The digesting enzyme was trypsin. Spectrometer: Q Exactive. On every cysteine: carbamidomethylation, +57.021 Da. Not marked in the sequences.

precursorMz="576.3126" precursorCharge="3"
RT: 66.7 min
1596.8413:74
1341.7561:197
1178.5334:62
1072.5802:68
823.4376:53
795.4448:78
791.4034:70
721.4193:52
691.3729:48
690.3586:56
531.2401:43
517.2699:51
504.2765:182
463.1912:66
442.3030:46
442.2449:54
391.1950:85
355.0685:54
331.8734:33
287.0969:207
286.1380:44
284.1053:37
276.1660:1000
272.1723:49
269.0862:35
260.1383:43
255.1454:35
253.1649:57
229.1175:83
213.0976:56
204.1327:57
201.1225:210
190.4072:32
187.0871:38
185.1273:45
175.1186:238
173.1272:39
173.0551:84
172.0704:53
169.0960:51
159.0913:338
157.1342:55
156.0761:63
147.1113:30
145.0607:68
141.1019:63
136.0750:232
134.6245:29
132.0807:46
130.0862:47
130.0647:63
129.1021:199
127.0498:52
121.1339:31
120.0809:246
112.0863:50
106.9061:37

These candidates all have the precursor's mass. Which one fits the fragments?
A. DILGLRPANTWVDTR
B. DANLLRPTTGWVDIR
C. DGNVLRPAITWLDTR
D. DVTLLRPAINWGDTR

The answer is C.

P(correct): 99%
Annotated peaks: 175.1186: y1+ | 276.1660: y2+ | 391.1950: y3+ | 504.2765: y4+ | 690.3586: y5+ | 791.4034: y6+ | 1072.5802: y9+ | 1341.7561: y11+ | 173.0551: b2+ | 287.0969: b3+ | 823.4376: b8+ | 269.0862: b3-H2O+ | 145.0607: a2+ | 795.4448: a8+ | 141.1019: internal PA-CO | 157.1342: internal AI-CO | 169.0960: internal PA | 172.0704: internal GN | 185.1273: internal AI | 201.1225: internal LD-CO | 229.1175: internal LD | 112.0863: Imm-R-NH3 | 159.0913: Imm-W